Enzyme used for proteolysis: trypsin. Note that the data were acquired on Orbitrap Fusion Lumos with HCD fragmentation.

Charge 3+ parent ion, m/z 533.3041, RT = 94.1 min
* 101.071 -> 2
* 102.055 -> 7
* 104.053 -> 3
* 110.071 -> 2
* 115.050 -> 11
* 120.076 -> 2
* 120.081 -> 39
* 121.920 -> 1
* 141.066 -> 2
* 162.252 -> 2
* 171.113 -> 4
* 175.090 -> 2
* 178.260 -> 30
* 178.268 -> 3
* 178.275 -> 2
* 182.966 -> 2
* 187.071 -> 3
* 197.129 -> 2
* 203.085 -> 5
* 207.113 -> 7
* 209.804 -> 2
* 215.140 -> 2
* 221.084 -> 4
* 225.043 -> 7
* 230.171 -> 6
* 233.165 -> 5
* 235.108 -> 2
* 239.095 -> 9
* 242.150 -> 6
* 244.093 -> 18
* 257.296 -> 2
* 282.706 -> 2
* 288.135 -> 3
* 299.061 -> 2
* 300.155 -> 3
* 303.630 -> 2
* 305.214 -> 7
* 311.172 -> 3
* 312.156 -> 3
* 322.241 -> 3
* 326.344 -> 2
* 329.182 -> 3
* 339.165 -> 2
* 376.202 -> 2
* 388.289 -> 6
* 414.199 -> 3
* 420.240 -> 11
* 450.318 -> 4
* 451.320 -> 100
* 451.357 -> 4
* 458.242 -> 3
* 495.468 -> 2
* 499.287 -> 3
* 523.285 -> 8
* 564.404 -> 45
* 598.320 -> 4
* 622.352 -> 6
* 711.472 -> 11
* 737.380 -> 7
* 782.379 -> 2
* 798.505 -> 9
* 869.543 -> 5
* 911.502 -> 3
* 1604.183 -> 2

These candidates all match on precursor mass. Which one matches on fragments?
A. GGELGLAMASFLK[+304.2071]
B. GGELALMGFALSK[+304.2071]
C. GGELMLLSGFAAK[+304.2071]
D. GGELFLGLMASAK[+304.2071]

It is A, GGELGLAMASFLK[+304.2071].

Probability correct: 99%
Peak assignments: 102.055 (imm. E), 104.053 (imm. M), 115.050 (b(2)), 120.081 (imm. F), 171.113 (int(LG)), 175.090 (int(AM-CO)), 187.071 (int(GE)), 203.085 (int(AM)), 207.113 (int(SF-CO)), 235.108 (int(SF)), 242.150 (int(GLA)), 244.093 (b(3)), 282.706 (y(2)++), 300.155 (int(GEL)), 305.214 (tag ion), 339.165 (b(4)-H2O), 414.199 (b(5)), 451.320 (y(1)), 564.404 (y(2)), 598.320 (b(7)), 711.472 (y(3)), 798.505 (y(4)), 869.543 (y(5))